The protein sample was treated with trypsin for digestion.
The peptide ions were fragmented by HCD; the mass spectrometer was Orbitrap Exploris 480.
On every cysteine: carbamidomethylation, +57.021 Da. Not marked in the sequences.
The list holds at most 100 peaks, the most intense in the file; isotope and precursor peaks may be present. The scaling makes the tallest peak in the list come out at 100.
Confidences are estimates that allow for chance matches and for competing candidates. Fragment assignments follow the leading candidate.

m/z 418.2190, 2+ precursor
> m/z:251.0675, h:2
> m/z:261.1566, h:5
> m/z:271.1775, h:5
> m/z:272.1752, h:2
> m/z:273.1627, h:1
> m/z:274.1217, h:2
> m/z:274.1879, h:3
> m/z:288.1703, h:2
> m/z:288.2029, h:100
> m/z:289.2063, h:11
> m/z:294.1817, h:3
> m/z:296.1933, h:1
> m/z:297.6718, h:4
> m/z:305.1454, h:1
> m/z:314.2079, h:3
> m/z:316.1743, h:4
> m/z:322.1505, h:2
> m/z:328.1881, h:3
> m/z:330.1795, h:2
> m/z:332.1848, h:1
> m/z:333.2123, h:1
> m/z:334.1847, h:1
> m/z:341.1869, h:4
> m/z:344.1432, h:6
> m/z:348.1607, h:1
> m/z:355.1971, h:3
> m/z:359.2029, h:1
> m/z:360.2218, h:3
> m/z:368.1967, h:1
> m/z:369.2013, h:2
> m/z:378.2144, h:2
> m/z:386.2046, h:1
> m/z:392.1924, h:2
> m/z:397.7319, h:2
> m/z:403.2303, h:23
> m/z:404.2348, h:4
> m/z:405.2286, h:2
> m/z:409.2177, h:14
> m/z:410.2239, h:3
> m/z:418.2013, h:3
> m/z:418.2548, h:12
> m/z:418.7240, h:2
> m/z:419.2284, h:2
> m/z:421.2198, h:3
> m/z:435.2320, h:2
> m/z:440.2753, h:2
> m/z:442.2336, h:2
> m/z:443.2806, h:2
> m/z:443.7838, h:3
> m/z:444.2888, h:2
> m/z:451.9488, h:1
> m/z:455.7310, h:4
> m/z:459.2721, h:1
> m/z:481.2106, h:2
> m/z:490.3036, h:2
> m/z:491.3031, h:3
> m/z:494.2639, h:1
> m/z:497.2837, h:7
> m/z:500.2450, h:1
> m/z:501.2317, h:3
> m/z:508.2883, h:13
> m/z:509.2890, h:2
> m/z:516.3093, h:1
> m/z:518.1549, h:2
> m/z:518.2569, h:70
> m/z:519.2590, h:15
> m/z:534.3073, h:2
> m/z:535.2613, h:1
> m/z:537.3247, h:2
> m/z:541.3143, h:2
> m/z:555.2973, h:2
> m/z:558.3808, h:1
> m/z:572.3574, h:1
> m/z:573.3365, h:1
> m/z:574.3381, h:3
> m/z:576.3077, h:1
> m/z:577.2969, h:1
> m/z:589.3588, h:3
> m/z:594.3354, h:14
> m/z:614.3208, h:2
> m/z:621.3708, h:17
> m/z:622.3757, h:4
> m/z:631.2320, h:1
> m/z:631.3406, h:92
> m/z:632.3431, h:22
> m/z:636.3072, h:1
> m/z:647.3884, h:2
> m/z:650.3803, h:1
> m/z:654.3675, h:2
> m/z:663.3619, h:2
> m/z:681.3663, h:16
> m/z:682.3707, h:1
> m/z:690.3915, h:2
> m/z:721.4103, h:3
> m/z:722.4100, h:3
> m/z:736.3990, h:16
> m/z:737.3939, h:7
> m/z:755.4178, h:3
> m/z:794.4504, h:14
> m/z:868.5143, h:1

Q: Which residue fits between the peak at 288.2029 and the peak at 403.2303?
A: Measured gap 115.0274 versus residue mass 115.0269: a match to aspartate (D).

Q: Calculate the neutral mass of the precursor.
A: 834.423 Da; that is (m/z − 1.00728) times 2.

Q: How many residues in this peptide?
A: 7 amino acid residues.

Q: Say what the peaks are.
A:
mz,ion
288.2029,y2
403.2303,y3
518.2569,y4
631.3406,y5
316.1743,y5^2+
271.1775,y2-NH3
386.2046,y3-NH3
500.2450,y4-H2O
501.2317,y4-NH3
614.3208,y5-NH3
409.2177,precursor-H2O^2+
344.1432,int. IDD
289.2063,y2 13C
404.2348,y3 13C
519.2590,y4 13C
632.3431,y5 13C

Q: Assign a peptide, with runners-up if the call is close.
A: GFIDDLR (90%)
Apparently also in the isolation window: FTVLISPHVNK (3+, m/z 418.91): y2 261.1566, y3 360.2218, y4 497.2837, y5 594.3354, y6 681.3663, y7 794.4504